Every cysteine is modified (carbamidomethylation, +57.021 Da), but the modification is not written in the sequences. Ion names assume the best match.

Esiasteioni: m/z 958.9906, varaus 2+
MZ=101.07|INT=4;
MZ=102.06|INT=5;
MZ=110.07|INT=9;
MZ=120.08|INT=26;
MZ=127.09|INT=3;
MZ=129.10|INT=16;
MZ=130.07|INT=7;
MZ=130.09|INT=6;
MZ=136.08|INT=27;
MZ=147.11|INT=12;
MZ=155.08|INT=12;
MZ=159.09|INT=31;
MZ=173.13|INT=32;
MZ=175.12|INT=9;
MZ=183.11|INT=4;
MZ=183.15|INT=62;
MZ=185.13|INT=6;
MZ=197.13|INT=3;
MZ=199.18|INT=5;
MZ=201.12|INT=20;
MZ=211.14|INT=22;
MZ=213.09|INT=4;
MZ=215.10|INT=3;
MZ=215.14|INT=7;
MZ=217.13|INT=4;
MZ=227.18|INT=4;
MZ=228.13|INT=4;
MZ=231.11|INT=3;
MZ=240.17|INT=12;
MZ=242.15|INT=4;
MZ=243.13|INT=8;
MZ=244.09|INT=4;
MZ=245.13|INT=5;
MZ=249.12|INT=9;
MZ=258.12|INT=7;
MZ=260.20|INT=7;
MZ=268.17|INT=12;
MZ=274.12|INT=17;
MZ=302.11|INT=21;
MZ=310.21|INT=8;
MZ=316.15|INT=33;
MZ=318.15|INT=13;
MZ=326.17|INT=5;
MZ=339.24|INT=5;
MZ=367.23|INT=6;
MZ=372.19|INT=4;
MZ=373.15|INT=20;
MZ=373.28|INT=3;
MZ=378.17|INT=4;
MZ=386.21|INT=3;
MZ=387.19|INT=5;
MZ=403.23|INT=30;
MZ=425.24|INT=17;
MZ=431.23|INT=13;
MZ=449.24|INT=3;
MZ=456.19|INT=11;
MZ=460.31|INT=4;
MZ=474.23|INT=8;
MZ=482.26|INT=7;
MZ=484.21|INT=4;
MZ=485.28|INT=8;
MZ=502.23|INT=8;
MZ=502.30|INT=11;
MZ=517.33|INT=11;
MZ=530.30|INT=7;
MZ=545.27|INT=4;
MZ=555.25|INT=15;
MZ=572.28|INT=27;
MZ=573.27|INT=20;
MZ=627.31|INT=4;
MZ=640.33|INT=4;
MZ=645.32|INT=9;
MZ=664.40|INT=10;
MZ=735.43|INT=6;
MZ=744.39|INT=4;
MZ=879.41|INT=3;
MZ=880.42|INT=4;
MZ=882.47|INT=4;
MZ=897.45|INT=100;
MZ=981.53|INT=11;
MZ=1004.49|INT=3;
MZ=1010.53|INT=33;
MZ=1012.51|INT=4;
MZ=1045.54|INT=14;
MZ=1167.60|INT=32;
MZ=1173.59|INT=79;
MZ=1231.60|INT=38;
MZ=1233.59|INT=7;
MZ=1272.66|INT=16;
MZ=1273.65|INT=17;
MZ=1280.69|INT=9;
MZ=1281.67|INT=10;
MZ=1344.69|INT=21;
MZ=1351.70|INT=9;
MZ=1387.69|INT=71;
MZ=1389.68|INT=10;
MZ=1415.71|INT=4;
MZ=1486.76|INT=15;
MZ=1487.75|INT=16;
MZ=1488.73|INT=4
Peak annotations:
mz,ion
175.12,y1 +R
572.28,y4 +FYS
897.45,y7 +PLD
1010.53,y8 +I
1173.59,y9 +Y
1272.66,y10 +V
1387.69,y11 +D
1486.76,y12 +V
318.15,b3 +YGP
431.23,b4 +I
530.30,b5 +V
645.32,b6 +D
744.39,b7 +V
245.13,y2-NH3
555.25,y4-NH3
880.42,y7-NH3
627.31,b6-H2O
403.23,a4
502.30,a5
268.17,internal-GPI
310.21,internal-PIV
326.17,internal-PLD
367.23,internal-GPIV
378.17,internal-DVY
425.24,internal-PIVD
120.08,imm. F
136.08,imm. Y
Candidate: YGPIVDVYIPLDFYSR
Estimated confidence: firm, 99%
PTMs: none; Calculated mass: 1915.9720 Da; Backbone bonds with an ion: 9 of 15; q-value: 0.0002; From protein: Serine/arginine-rich splicing factor 10 (srsf10b, Q7SZS0); Observed mass: 1915.967 Da; Residues whose order the peaks leave open: Y1-P3, P10-D12, F13-S15

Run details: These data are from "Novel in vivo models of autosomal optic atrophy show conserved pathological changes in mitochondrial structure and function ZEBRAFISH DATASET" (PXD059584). Taxonomy: Danio rerio. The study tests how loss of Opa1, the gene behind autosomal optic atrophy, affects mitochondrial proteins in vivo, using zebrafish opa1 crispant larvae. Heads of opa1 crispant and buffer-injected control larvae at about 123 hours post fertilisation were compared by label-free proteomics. Digest: trypsin. Measurements were performed with Q Exactive as the instrument. Multiply charged fragments may be listed at their singly charged m/z, since the data were charge-deconvoluted.